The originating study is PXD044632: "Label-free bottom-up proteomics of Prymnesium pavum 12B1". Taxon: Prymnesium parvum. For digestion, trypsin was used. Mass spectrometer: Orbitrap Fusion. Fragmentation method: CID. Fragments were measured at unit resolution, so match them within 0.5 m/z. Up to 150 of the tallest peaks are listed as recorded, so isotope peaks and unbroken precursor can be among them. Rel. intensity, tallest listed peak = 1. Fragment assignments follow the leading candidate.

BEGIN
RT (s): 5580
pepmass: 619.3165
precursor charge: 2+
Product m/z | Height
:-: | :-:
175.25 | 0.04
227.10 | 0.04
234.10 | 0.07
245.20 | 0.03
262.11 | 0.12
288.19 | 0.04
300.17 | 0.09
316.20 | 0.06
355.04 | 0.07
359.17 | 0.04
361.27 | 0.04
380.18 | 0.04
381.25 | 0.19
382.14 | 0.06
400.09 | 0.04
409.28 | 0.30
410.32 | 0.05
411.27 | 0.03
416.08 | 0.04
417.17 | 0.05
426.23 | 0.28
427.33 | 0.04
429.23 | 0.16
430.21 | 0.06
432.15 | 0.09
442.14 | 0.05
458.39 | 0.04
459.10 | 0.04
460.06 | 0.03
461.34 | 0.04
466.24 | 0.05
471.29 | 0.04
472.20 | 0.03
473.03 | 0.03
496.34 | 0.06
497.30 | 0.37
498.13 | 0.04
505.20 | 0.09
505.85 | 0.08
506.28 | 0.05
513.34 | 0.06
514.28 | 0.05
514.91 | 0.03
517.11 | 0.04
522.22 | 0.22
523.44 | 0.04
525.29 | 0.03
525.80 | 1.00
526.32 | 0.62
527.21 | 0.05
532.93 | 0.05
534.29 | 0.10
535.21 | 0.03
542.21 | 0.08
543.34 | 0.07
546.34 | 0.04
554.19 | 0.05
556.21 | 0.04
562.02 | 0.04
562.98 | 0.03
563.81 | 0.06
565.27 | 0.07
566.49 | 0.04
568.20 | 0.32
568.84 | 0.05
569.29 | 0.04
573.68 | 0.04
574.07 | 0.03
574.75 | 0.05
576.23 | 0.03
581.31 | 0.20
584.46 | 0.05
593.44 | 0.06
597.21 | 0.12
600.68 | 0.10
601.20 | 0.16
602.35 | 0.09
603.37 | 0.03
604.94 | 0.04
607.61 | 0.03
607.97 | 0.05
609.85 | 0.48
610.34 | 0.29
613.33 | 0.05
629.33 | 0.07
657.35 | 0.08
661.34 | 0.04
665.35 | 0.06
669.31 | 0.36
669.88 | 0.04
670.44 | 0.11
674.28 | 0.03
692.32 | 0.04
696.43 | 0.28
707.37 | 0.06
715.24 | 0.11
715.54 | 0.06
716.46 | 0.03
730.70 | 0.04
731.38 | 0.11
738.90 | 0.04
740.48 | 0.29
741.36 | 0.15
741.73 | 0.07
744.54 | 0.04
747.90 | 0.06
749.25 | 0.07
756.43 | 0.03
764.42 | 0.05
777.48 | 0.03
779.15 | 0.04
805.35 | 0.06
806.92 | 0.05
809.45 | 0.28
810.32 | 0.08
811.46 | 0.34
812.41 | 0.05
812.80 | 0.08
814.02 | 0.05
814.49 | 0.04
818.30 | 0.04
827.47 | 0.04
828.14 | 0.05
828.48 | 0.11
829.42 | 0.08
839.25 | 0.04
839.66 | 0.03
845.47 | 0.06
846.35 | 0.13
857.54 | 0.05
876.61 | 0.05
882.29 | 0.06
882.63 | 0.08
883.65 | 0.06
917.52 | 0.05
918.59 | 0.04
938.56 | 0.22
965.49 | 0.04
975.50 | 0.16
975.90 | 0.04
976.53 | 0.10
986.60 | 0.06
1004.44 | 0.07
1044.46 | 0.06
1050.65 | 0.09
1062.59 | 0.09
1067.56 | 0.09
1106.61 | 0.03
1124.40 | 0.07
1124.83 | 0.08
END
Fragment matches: y2 +SK (234.10); y3 +F (381.25); y5 +SI (581.31); y6 +D (696.43); y7 +L (809.45); y8 +E (938.56); y9 +E (1067.56); y9(2+) (534.29); b3 +IGE (300.17); b4 +E (429.23); b6 +LD (657.35); b8 +SI (857.54); b9 +F (1004.44); y10-H2O (1106.61); precursor-H2O(2+) (609.85); y3 iso1 (382.14); b4 iso1 (430.21); y7 iso1 (810.32)
Call: IGEELDSIFSK
Reliability: good
Other candidates: none found
Modifications: none
Elemental formula: C55H88N12O20
Explained intensity: 19%
From protein: EF-hand domain-containing protein (AB1Y20_014729, A0AB34IEG2)
Residues: 299-309
Species: Prymnesium parvum
Measured neutral mass: 1236.618 Da
Order not fixed by the main ion series: I1-G2, S7-I8, S10-K11